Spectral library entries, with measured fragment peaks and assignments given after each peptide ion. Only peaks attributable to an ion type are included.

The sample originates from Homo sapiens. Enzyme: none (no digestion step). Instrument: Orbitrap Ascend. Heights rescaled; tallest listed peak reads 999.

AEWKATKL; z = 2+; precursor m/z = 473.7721
132.102 | 262 [y(1)]
159.092 | 228 [imm(W)]
173.092 | 358 [a(2)]
201.087 | 160 [b(2)]
260.197 | 89 [y(2)]
432.283 | 123 [y(4)]
560.378 | 186 [y(5)]
687.346 | 82 [b(6)]
746.457 | 772 [y(6)]
857.486 | 166 [y(7)-H2O]
946.541 | 999 [p]
Estimated probability: 99%

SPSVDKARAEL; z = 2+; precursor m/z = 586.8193
157.097 | 265 [a(2)]
254.114 | 169 [b(3)-H2O]
559.320 | 162 [y(5)]
687.415 | 373 [y(6)]
802.443 | 679 [y(7)]
901.512 | 331 [y(8)]
970.535 | 189 [y(9)-H2O]
988.543 | 999 [y(9)]
1041.535 | 406 [b(10)]
1085.595 | 552 [y(10)]
Estimated probability: 99%

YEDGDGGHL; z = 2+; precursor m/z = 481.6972
110.071 | 196 [imm(H)]
132.102 | 293 [y(1)]
136.076 | 877 [imm(Y)]
265.118 | 729 [a(2)]
269.161 | 143 [y(2)]
293.114 | 275 [b(2)]
383.204 | 138 [y(4)]
555.253 | 278 [y(6)]
670.280 | 999 [y(7)]
781.308 | 393 [y(8)-H2O]
799.323 | 336 [y(8)]
Estimated probability: 99%

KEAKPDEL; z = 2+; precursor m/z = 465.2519
132.102 | 37 [y(1)]
240.134 | 59 [b(2)-H2O]
243.134 | 103 [y(2)-H2O]
311.172 | 40 [b(3)-H2O]
329.182 | 48 [b(3)]
342.130 | 76 [PDE internal]
455.215 | 35 [y(4)-H2O]
457.278 | 57 [b(4)]
473.225 | 270 [y(4)]
601.319 | 46 [y(5)]
669.358 | 90 [b(6)]
672.357 | 190 [y(6)]
783.388 | 104 [y(7)-H2O]
798.398 | 168 [b(7)]
801.400 | 332 [y(7)]
929.494 | 999 [p]
Estimated probability: 99%